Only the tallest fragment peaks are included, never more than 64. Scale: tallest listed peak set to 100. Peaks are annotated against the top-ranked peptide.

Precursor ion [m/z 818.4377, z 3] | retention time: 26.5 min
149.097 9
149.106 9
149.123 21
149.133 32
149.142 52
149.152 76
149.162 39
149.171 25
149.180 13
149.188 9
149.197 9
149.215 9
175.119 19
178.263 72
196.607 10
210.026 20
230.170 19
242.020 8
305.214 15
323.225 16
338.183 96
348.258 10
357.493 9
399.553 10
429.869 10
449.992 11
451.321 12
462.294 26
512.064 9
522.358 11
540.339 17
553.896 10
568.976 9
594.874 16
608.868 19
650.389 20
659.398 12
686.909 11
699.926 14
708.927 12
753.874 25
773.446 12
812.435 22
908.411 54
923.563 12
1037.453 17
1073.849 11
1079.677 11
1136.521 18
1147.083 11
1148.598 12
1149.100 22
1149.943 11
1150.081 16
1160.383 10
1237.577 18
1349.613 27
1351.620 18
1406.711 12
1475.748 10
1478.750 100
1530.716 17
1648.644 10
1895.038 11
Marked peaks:
y1	175.12
y2	338.18
y8	908.41
y9	1037.45
y10	1136.52
y11	1237.58
y14	1530.72
b3++	462.29
b5	1079.68
b5++	540.34
b6++	608.87
b7++	659.40
b8++	708.93
b9++	773.45
b7-H2O++	650.39
b8-H2O++	699.93
precursor-H2O+++	812.44
intact tag	305.21
Candidates, best first:
  [+304.2071]-K[+304.2071]ADGVHTVEPTEAGDYR, 99%
Calculated monoisotopic mass: 2452.2843 Da | Matched intensity: 32% | Protein: Transmembrane emp24 domain-containing protein 1 (Tmed1, Q3V009) | Residues: 88-104 | Organism: Mus musculus

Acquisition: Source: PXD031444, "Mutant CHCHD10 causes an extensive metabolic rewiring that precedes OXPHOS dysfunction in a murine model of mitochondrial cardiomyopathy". In terms of species, the sample is from Mus musculus. Conditions of this sample: material: heart. Enzymatic digestion was performed using trypsin. Precursors were fragmented using HCD; instrument: Orbitrap Fusion Lumos.